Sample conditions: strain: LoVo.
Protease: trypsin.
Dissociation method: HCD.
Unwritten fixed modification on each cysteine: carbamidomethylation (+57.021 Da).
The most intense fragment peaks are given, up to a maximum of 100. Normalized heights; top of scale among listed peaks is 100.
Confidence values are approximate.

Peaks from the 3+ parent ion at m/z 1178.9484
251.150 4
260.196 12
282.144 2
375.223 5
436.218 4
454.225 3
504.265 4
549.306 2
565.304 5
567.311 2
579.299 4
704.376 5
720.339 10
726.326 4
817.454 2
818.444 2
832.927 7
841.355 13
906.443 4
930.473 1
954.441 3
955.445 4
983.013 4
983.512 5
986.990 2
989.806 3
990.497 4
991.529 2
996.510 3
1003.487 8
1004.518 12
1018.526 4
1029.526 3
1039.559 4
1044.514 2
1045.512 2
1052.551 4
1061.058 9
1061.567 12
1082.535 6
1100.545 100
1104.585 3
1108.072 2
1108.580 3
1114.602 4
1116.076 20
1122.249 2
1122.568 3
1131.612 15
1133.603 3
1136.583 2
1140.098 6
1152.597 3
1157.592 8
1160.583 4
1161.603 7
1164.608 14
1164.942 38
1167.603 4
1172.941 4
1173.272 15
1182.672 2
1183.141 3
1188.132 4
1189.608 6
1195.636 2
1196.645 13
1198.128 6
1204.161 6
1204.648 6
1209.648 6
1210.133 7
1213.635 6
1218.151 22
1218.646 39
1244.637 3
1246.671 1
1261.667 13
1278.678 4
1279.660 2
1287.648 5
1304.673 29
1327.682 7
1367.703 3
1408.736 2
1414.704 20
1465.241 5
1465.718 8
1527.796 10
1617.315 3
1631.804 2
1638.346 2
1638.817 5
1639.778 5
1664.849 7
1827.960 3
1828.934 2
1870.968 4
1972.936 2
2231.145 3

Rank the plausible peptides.
[Carbamyl]-KPGSKNFQNIFPPSATLHLSNIPPSVSEEDLK
Est. probability: 98%
Other possibilities: -

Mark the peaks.
ion	m/z
b(2)-H2O	251.150
y(2)	260.196
PPS internal	282.144
y(3)	375.223
PPSAT internal	454.225
y(4)	504.265
PPSATL internal	567.311
b(10)^2	579.299
y(6)	720.339
y(15)^2	832.927
y(8)	906.443
b(8)	930.473
y(9)	1003.487
b(18)^2	1004.518
b(9)	1044.514
b(9) M+1	1045.512
b(19)-NH3^2	1052.551
b(19)^2	1061.058
b(19)^2 M+1	1061.567
y(10)-H2O	1082.535
y(10)	1100.545
b(20)^2	1104.585
y(21)^2	1116.076
b(21)-H2O^2	1152.597
b(10)	1157.592
b(21)^2	1161.603
precursor-H2O^3	1172.941
precursor-NH3^3	1173.272
y(22)^2	1189.608
y(11)-H2O	1195.636
b(22)-NH3^2	1209.648
y(11)	1213.635
b(22)^2	1218.151
b(22)^2 M+1	1218.646
b(11)-NH3	1287.648
b(11)	1304.673
y(12)	1327.682
y(13)	1414.704
y(14)	1527.796
b(30)^2	1638.346
b(15)-H2O	1638.817
y(15)	1664.849
b(17)	1870.968
y(21)	2231.145

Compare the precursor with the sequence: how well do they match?
With a calculated m/z of 1178.9458, the error comes to +2.2 ppm.

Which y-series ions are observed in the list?
y2, y3, y4, y6, y8, y9, y10, y11, y12, y13, y14, y15, y21 and y22.